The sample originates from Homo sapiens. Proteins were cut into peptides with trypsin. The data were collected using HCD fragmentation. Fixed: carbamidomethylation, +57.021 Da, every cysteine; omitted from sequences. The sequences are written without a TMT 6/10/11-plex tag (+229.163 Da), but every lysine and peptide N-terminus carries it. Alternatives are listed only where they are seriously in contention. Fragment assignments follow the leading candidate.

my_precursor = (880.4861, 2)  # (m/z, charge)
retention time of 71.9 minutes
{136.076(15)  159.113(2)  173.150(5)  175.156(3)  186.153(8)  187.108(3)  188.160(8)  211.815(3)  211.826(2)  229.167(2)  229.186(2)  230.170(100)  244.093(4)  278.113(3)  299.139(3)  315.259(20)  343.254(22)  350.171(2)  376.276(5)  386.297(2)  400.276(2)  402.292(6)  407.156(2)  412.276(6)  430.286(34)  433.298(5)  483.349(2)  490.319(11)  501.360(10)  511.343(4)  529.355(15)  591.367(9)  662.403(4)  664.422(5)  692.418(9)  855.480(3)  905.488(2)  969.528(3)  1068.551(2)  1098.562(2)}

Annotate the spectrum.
[(230.170, "tag ion"), (430.286, "b2"), (343.254, "b1"), (315.259, "a1"), (529.355, "b3"), (136.076, "immonium Y"), (490.319, "y3"), (501.360, "a3"), (692.418, "b4"), (591.367, "y4"), (402.292, "a2"), (412.276, "b2-H2O"), (664.422, "a4"), (376.276, "y1"), (433.298, "y2"), (662.403, "y5"), (511.343, "b3-H2O"), (244.093, "internal NE"), (278.113, "internal YN"), (969.528, "b6"), (855.480, "b5"), (187.108, "internal SV"), (1068.551, "y8"), (350.171, "internal SVY"), (905.488, "y7"), (407.156, "internal YNE"), (1098.562, "b7"), (159.113, "internal SV-CO")]

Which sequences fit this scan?
ISVYYNEATGGK 99%

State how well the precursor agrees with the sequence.
The calculated m/z is 880.4852, so the error is +1.1 ppm.

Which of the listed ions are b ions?
b1, b2, b3, b4, b5, b6 and b7.